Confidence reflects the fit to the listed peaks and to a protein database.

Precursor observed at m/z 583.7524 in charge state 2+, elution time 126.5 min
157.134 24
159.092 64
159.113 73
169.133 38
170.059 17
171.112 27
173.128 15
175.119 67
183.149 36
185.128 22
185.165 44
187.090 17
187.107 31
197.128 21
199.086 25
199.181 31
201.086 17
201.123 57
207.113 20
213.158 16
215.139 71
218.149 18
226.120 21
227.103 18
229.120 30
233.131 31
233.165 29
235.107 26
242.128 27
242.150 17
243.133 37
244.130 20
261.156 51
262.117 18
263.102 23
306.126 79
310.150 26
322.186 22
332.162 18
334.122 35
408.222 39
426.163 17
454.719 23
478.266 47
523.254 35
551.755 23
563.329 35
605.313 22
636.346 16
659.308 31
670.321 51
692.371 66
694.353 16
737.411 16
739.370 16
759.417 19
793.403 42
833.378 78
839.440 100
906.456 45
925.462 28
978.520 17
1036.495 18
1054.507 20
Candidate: M[Oxidation]WYFDFNK - 99%
PTMs: oxidation on M1 | Formula: C57H71N11O14S | Intensity explained: 23% | Cleavages seen: 5 of 7 | From protein: Cytochrome c oxidase subunit II (coxB2, O67936) | Location: 1-8 | Observed mass: 1165.490 Da
Interpreted peaks: 261.156: y2; 408.222: y3; 523.254: y4; 670.321: y5; 833.378: y6; 334.122: b2; 244.130: y2-NH3; 306.126: a2; 551.755: precursor-CH4SO^2+; 426.163: int(YFD); 159.092: imm(W)

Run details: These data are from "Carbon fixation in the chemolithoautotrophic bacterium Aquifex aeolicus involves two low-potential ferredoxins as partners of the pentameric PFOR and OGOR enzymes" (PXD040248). The sample derives from Aquifex aeolicus. Recorded for this sample: strain: VF5; material: cells; medium: SME mineral medium with thiosulfate under H2/CO2; time: late exponential phase; extract: total protein extract (5% SDS), S-Trap digestion. Enzyme: trypsin. Instrument and fragmentation method: Q Exactive, HCD.